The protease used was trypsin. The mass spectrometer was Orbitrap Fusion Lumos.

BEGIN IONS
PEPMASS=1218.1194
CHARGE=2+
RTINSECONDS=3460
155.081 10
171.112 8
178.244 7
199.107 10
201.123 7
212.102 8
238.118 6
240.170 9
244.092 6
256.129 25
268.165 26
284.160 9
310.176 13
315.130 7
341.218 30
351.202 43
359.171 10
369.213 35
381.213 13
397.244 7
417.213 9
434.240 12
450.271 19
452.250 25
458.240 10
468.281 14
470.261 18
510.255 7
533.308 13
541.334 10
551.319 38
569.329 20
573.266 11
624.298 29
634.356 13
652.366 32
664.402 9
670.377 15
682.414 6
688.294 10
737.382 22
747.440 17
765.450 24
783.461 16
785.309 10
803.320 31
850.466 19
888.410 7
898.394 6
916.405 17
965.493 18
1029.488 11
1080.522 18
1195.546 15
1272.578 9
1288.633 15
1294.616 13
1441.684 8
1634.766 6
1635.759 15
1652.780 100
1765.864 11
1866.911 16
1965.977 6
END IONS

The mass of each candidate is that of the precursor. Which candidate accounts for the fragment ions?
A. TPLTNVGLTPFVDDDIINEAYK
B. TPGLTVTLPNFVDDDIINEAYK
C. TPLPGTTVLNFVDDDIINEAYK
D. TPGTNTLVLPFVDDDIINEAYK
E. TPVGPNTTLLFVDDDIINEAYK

Option B: TPGLTVTLPNFVDDDIINEAYK. Matched b and y ions per candidate: 12 for A, 22 for B, 12 for C, 13 for D and 13 for E.

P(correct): 99%
Assignments: 155.081: PG internal, 171.112: a2, 199.107: b2, 201.123: TV internal, 212.102: PN internal, 238.118: b3-H2O, 244.092: NE internal, 256.129: b3, 268.165: PGL internal, 310.176: y2, 315.130: NEA internal, 341.218: a4, 351.202: b4-H2O, 359.171: PNF internal, 369.213: b4, 381.213: y3, 452.250: b5-H2O, 458.240: PNFV internal, 468.281: PGLTV internal, 470.261: b5, 510.255: y4, 541.334: a6, 551.319: b6-H2O, 569.329: b6, 573.266: PNFVD internal, 624.298: y5, 652.366: b7-H2O, 670.377: b7, 688.294: PNFVDD internal, 737.382: y6, 765.450: b8-H2O, 783.461: b8, 850.466: y7, 965.493: y8, 1080.522: y9, 1195.546: y10, 1294.616: y11, 1441.684: y12, 1634.766: y14-H2O, 1635.759: y14-NH3, 1652.780: y14, 1765.864: y15, 1866.911: y16, 1965.977: y17